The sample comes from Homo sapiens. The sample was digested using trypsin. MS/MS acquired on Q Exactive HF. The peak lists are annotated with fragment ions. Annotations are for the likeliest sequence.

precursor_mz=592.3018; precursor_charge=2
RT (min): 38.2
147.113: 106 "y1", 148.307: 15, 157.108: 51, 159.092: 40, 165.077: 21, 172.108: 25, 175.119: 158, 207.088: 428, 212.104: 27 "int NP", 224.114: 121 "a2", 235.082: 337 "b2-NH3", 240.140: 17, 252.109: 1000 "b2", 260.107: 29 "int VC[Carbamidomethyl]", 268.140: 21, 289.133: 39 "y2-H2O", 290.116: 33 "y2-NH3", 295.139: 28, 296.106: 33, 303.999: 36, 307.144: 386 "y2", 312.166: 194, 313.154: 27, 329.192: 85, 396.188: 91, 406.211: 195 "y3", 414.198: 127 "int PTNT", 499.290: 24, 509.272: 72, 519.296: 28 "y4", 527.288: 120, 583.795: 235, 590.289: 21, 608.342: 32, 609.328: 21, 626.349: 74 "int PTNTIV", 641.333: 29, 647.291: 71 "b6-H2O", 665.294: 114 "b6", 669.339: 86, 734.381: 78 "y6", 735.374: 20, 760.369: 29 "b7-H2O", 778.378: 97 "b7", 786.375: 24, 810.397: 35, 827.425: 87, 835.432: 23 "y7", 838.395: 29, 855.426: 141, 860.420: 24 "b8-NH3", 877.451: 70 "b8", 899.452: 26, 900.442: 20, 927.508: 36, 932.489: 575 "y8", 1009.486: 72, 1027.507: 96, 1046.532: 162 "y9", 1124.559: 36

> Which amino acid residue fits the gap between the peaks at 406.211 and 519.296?
Gap 113.085: leucine or isoleucine (L/I), residue mass 113.084.

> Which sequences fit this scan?
HNPTNTIVC[Carbamidomethyl]K
Estimated probability: 90%

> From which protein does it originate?
Oxysterol-binding protein-related protein 10 (OSBPL10, Q9BXB5), residues 645 to 654.

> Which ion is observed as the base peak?
The signal at m/z 252.109 is annotated b2: the first 2 residues (HN), charge 1+.

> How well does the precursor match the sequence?
We calculate m/z 592.2980, so the error is +6.3 ppm.

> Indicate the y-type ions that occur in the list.
y1, y2, y3, y4, y6, y7, y8 and y9.